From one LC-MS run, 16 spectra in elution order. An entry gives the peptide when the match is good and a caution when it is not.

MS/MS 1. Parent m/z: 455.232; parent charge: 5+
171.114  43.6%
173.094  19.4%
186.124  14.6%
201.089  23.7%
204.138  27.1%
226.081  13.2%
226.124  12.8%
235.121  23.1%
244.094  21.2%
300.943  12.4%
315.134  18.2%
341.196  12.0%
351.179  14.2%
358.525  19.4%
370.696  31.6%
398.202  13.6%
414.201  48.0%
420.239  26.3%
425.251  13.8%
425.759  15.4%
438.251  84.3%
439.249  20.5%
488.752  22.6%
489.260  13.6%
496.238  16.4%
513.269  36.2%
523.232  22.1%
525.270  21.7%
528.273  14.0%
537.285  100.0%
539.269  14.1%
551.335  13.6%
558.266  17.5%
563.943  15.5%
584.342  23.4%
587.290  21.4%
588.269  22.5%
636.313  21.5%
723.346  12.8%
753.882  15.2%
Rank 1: VAENVADKNEEPSSNHIPHGK (prob. 0.99)
Chemical formula: C95H150N30O35
Annotation:
ion	m/z
b2+	171.114
AE-CO internal	173.094
y2-H2O+	186.124
AE internal	201.089
y2+	204.138
PH internal	235.121
EN internal	244.094
AEN internal	315.134
y3+	341.196
y10+++	358.525
b4+	414.201
y4-H2O+	420.239
y4+	438.251
y9++	488.752
b5-NH3+	496.238
b5+	513.269
PSSNH internal	523.232
y14+++	525.270
y10-H2O++	528.273
y10++	537.285
y5+	551.335
y16+++	587.290
PSSNHI internal	636.313
y13++	723.346

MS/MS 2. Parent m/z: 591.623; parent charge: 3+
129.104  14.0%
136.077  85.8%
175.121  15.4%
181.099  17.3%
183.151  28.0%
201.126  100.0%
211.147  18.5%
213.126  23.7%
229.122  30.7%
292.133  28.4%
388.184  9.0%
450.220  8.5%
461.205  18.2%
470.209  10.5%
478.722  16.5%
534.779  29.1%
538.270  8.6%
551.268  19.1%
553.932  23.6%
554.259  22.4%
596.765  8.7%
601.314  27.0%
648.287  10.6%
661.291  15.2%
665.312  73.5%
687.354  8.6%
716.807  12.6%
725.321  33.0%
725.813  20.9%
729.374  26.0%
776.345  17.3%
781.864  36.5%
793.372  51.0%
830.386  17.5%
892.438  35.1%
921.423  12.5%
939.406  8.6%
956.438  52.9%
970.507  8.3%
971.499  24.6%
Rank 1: LPLQESEEEEREER (prob. 0.90)
Chemical formula: C72H117N21O31
Annotation:
ion	m/z
y1+	175.121
a2+	183.151
b2+	211.147
y13+++	553.932
y9++	596.765
y10++	661.291
y11-NH3++	716.807
y11++	725.321
y12++	781.864
y13++	830.386

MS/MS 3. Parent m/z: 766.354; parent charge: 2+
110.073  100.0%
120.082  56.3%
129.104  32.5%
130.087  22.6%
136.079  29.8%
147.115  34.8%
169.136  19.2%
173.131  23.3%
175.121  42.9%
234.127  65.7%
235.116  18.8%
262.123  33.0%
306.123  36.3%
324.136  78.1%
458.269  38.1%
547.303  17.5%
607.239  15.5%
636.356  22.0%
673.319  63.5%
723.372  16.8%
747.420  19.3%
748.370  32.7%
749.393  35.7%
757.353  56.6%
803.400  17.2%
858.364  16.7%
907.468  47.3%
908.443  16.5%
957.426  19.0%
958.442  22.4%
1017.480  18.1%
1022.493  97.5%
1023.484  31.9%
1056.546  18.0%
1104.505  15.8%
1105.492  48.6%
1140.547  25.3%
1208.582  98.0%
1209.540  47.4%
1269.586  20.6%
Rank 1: EGHWDC(cam)SIC(cam)LVR (prob. 0.99)
Chemical formula: C64H98N20O20S2
Annotation:
ion	m/z
H immonium	110.073
y1+	175.121
b3-H2O+	306.123
b3+	324.136
y4+	547.303
b5-H2O+	607.239
y10++	673.319
y6+	747.420
prec-H2O++	757.353
y7+	907.468
y8+	1022.493
y9+	1208.582

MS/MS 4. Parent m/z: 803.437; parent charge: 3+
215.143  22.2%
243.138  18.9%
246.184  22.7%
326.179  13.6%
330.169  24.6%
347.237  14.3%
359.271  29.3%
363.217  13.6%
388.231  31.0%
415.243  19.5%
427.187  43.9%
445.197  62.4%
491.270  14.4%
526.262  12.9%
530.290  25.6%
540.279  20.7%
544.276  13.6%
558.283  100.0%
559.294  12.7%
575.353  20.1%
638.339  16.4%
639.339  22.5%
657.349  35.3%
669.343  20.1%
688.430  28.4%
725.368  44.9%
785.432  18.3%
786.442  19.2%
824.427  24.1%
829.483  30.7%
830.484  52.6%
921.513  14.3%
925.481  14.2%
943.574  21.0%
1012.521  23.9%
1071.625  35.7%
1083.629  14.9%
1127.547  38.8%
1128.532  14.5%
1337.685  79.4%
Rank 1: LEPHKPQQIPIDSTVSFGASTR (prob. 0.90)
Chemical formula: C106H170N30O34
Annotation:
ion	m/z
a2+	215.143
b2+	243.138
PHK internal	363.217
y5+	491.270
y6+	638.339
y13++	669.343
y7+	725.368
y8+	824.427
y9+	925.481
y10+	1012.521
b9+	1071.625
y11+	1127.547
y13+	1337.685

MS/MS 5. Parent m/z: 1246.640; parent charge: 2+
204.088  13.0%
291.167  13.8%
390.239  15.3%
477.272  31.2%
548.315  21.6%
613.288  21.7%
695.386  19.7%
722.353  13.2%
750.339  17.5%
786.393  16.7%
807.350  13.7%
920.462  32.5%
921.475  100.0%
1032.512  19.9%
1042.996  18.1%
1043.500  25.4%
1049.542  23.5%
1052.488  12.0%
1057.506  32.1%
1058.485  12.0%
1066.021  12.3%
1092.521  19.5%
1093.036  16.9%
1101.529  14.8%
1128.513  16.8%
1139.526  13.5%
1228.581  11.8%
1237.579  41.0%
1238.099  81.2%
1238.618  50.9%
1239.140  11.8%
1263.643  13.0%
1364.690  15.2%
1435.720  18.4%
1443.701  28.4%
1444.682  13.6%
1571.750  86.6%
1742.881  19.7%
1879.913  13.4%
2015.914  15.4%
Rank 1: DVFHNHGIHATTIQPEFASVGSK (prob. 0.99)
Chemical formula: C111H166N32O34
Annotation:
ion	m/z
y3+	291.167
y4+	390.239
y5+	477.272
y7+	695.386
b13++	722.353
b6+	750.339
b14++	786.393
b7+	807.350
y9+	921.475
y10-NH3+	1032.512
b19-H2O++	1042.996
b19-NH3++	1043.500
y10+	1049.542
b9+	1057.506
y20++	1066.021
b20-H2O++	1092.521
b20-NH3++	1093.036
b20++	1101.529
b10+	1128.513
prec-NH3++	1238.099
y12+	1263.643
y13+	1364.690
y14+	1435.720
b13+	1443.701
b14+	1571.750
y17+	1742.881

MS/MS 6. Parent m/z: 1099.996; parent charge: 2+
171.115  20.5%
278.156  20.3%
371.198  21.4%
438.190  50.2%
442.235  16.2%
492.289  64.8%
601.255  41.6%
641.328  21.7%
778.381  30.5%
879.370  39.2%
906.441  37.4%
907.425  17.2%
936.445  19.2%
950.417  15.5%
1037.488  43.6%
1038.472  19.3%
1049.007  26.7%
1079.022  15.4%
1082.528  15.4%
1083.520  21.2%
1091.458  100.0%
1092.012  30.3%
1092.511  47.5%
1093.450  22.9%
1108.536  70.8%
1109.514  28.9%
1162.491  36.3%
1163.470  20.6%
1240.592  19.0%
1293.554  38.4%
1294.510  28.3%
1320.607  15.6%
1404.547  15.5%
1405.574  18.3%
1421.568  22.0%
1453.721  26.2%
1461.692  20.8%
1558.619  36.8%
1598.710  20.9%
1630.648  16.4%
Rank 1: AVEAAQAHQMAPDMFYC(cam)MK (prob. 0.99)
Chemical formula: C94H143N25O28S4
Annotation:
ion	m/z
b2+	171.115
y2+	278.156
b4+	371.198
y3+	438.190
b5+	442.235
y4+	601.255
b7+	641.328
b8+	778.381
y6+	879.370
b9+	906.441
y16++	950.417
b10+	1037.488
prec-NH3++	1091.458
b11+	1108.536
y9+	1162.491
y10+	1293.554
b13+	1320.607
y11-NH3+	1404.547
y11+	1421.568
y12+	1558.619
b15+	1598.710

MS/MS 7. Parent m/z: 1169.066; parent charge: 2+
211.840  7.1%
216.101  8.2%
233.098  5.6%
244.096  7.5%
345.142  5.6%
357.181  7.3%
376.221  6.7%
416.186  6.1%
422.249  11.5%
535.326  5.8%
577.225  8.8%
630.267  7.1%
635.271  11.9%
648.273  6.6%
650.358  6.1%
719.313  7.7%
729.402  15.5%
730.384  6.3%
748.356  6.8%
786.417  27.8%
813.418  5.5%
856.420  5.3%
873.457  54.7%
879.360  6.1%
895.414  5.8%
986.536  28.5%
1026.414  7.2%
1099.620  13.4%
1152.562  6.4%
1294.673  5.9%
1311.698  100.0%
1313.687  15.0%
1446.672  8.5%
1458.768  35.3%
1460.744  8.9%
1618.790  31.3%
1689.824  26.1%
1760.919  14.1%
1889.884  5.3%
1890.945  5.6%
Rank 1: MTSQEAAC(cam)FPDIISGPQQTQK (prob. 0.99)
Chemical formula: C98H157N27O35S2
Annotation:
ion	m/z
SQ internal	216.101
b2+	233.098
SQE internal	345.142
y3+	376.221
b5+	577.225
b6-H2O+	630.267
b6+	648.273
b7+	719.313
y6+	729.402
y7+	786.417
y8-NH3+	856.420
y8+	873.457
y9+	986.536
b9+	1026.414
y10+	1099.620
y12-NH3+	1294.673
y12+	1311.698
b13-H2O+	1446.672
y13+	1458.768
y14+	1618.790
y15+	1689.824
y17+	1889.884

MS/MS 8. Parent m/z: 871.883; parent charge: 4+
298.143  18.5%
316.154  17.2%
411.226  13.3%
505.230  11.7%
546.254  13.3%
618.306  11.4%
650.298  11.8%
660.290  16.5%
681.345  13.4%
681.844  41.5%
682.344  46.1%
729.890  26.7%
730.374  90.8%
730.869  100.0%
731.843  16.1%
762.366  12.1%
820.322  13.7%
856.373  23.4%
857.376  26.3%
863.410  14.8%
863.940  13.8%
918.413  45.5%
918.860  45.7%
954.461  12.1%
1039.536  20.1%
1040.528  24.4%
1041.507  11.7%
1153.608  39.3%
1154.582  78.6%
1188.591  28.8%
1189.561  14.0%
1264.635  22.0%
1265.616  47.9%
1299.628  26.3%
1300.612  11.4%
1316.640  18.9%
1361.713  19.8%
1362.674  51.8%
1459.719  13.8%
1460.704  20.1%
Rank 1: LQSLDLSAAAEMTC(cam)GTPPGASC(cam)SETEC(cam)GGPNC(cam)R (prob. 0.60)
Annotation:
ion	m/z
y4+	546.254
y6+	660.290
y7+	820.322

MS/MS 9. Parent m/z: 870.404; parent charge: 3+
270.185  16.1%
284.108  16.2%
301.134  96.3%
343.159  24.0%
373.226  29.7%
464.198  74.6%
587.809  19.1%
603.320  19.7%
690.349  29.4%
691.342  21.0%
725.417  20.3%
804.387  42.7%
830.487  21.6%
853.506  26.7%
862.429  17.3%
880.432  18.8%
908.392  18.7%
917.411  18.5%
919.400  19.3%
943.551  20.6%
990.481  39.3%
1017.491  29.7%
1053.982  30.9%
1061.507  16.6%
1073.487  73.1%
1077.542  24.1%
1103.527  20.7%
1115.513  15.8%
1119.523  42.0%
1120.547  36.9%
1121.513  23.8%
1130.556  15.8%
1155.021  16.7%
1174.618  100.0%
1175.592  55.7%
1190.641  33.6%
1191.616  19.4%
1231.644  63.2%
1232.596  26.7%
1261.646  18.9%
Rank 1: YHYPC(cam)AIDADC(cam)LLHEENFSVR (prob. 0.90)
Chemical formula: C114H165N31O36S2
Annotation:
ion	m/z
b2+	301.134
b3+	464.198
y7-H2O+	862.429
y7+	880.432
y8+	1017.491
y18++	1073.487
y9+	1130.556
y19++	1155.021

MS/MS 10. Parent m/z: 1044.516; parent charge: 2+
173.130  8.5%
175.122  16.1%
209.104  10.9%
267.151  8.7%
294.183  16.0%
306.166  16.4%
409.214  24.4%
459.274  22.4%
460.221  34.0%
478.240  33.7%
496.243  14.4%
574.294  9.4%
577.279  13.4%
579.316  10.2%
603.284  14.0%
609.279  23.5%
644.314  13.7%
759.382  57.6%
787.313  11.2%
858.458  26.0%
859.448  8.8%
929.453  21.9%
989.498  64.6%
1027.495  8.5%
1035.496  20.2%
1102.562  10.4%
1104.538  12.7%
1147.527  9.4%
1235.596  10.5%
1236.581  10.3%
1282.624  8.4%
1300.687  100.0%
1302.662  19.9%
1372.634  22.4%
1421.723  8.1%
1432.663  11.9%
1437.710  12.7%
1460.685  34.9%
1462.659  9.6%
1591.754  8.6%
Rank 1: ETPQFLHMGEIIDGVDMR (prob. 0.90)
Chemical formula: C90H142N24O29S2
Annotation:
ion	m/z
y1+	175.122
y2+	306.166
y5+	577.279
b5+	603.284
y11-H2O++	609.279
y16++	929.453
prec-H2O++	1035.496
y10+	1104.538
y11+	1235.596
y12+	1372.634

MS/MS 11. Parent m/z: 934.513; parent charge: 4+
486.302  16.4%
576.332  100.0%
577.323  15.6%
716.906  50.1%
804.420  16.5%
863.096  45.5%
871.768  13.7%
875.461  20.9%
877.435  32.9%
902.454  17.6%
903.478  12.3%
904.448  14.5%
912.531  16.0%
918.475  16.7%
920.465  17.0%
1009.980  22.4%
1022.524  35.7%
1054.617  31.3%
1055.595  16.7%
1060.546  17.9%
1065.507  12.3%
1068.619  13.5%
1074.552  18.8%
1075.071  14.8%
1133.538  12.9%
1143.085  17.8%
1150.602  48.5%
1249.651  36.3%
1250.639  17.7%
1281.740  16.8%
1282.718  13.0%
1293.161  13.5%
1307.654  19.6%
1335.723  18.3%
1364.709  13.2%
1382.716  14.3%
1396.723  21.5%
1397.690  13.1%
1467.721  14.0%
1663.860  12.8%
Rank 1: LMAVTEYIPPKPAIHPSC(cam)LPSPPSPPQEEIGLIR (prob. 0.60)
Annotation:
ion	m/z
y10++	576.332
y13++	716.906
b8-H2O+	903.478
b21-H2O++	1143.085
y12+	1335.723

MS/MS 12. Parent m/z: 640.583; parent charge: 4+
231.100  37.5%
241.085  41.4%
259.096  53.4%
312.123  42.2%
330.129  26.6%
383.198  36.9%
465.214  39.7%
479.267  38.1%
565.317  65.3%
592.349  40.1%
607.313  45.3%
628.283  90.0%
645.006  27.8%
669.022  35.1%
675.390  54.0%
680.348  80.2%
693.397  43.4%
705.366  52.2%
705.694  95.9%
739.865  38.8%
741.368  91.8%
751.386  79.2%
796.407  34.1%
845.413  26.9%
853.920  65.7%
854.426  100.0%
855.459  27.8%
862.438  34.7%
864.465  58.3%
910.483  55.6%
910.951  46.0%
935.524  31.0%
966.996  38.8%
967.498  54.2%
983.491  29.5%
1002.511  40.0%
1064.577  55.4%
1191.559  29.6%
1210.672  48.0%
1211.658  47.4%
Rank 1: YGLFQHIC(cam)TAYELVLADGSFVR (prob. 0.60)
Annotation:
ion	m/z
y5+	565.317
y6+	680.348
y7+	751.386
y8+	864.465
y17-H2O++	966.996
y17-NH3++	967.498
b10+	1191.559

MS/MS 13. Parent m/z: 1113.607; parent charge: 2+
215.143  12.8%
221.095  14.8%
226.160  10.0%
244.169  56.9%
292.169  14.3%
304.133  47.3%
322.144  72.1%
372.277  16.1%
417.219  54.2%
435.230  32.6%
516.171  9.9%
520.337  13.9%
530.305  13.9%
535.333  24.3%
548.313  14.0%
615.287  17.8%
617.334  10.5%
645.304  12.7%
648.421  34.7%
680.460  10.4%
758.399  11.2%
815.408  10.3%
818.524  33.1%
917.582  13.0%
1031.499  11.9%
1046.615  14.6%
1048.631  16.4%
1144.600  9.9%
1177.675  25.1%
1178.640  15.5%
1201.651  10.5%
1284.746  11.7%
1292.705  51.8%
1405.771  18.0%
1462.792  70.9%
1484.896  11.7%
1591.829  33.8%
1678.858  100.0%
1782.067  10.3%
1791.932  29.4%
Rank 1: GYTLLSEGIDEMVGIIYKPK (prob. 0.99)
Chemical formula: C102H164N22O31S
Annotation:
ion	m/z
TL internal	215.143
b2+	221.095
y2+	244.169
YK internal	292.169
b3-H2O+	304.133
b3+	322.144
b4-H2O+	417.219
b4+	435.230
b5-H2O+	530.305
y4+	535.333
b5+	548.313
b6-H2O+	617.334
y5+	648.421
y7+	818.524
y8+	917.582
b10-H2O+	1031.499
y9+	1048.631
y10+	1177.675
y11+	1292.705
y12+	1405.771
y13+	1462.792
y14+	1591.829
y15+	1678.858
y16+	1791.932

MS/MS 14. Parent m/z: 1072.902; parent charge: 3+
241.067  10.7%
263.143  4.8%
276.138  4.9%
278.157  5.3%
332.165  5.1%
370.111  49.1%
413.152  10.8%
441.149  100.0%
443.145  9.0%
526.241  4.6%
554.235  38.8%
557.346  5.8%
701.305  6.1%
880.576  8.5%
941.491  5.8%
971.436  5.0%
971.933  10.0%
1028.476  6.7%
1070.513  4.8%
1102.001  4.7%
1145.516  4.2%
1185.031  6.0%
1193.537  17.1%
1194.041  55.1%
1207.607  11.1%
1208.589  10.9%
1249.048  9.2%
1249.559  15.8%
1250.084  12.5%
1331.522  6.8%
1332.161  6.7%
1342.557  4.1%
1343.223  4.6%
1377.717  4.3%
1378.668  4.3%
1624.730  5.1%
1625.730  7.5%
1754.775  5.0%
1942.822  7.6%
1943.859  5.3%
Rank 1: C(cam)STAITNSLQTMQQDMIDGLKPLLPVSVR (prob. 0.60)
Annotation:
ion	m/z
y5+	557.346
y8+	880.576
b22-H2O++	1208.589

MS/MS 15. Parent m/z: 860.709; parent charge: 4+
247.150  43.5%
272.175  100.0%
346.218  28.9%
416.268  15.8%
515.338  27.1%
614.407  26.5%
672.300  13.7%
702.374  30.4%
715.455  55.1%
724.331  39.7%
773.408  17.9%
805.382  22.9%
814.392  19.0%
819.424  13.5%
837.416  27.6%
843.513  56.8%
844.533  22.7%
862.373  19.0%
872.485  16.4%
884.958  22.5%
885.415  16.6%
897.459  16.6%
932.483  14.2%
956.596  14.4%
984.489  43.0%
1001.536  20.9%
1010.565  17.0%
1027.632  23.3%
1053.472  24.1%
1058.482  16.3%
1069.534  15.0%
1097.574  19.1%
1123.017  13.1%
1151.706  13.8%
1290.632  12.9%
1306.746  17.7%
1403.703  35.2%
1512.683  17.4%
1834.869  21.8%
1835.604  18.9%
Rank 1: YTLEQALLSASQEIEMHADNPAAIQTVVLQR (prob. 0.90)
Chemical formula: C149H243N41O50S
Annotation:
ion	m/z
y3+	416.268
y4+	515.338
y5+	614.407
y6+	715.455
b7+	819.424
y7+	843.513
y8+	956.596
b9-H2O+	1001.536
y9+	1027.632
b20++	1123.017
b24-NH3++	1290.632
Probably mixed in: LFEYGGFPPEANYLFLGDYVDR [z=3] - y6+ 724.331, y7+ 837.416, y8+ 984.489, y9+ 1097.574

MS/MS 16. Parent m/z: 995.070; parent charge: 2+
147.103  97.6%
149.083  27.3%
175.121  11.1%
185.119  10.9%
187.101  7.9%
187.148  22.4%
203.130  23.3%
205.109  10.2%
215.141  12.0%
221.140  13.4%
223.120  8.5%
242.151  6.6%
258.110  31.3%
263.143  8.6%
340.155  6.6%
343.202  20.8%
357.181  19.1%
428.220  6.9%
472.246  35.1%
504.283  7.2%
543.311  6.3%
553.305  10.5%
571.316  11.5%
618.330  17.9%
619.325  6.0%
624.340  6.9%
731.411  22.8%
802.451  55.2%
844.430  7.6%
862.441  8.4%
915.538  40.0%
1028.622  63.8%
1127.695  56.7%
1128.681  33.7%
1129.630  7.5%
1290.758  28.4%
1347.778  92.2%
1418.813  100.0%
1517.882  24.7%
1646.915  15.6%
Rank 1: TIQEVAGYVLIALNTVER (prob. 0.99)
Chemical formula: C89H149N23O28
Annotation:
ion	m/z
y1+	175.121
a2+	187.148
b2+	215.141
IQ internal	242.151
QE internal	258.110
YV internal	263.143
b3+	343.202
QEV internal	357.181
QEVA internal	428.220
b4+	472.246
y4+	504.283
b5-H2O+	553.305
b5+	571.316
y5+	618.330
b6-H2O+	624.340
y6+	731.411
y7+	802.451
b8-H2O+	844.430
b8+	862.441
y8+	915.538
y9+	1028.622
y10+	1127.695
y11+	1290.758
y12+	1347.778
y13+	1418.813
y14+	1517.882

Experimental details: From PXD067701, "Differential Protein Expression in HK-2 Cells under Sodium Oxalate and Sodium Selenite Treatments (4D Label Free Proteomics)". This one is from Homo sapiens. The sample: strain: HK-2; material: cells; treatment: sodium oxalate. Protein cleavage by trypsin. Acquired on Q Exactive with HCD.